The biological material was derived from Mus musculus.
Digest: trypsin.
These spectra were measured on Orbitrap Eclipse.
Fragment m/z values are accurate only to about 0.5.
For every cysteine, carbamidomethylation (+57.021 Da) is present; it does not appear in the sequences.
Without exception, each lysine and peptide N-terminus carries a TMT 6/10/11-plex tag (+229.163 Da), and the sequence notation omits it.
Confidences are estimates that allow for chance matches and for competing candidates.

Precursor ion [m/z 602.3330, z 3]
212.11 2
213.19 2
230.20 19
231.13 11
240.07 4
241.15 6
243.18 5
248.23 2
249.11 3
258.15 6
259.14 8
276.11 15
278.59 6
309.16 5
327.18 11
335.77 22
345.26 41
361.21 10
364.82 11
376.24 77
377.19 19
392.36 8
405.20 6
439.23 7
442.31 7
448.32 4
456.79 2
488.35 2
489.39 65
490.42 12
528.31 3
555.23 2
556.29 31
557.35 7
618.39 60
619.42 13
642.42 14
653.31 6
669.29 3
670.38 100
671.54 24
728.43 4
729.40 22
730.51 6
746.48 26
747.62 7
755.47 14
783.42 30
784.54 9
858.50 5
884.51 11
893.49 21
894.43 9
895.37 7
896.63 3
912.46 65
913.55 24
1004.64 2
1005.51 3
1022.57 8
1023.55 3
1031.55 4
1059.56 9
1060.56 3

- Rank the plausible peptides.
  1. DPNNLEFQEIK [99%]

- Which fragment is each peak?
  b4 2+ 335.77
b1 345.26
y1 376.24
y1 13C 377.19
b5 2+ 392.36
b2 442.31
b6 2+ 456.79
y2 489.39
y2 13C 490.42
a3 528.31
b3 556.29
b3 13C 557.35
y3 618.39
y3 13C 619.42
a4 642.42
b4-NH3 653.31
b4 670.38
b4 13C 671.54
y4-H2O 728.43
y4-NH3 729.40
y4-NH3 13C 730.51
y4 746.48
y4 13C 747.62
b5 783.42
b5 13C 784.54
y5 893.49
y5 13C 894.43
b6 912.46
b6 13C 913.55
y6-NH3 1005.51
y6 1022.57
y6 13C 1023.55
b7 1059.56
b7 13C 1060.56

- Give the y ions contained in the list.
  y1, y2, y3, y4, y5 and y6.

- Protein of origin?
  Sucrase-isomaltase, intestinal (Mgam, A0A571BF69), residues 867 to 877.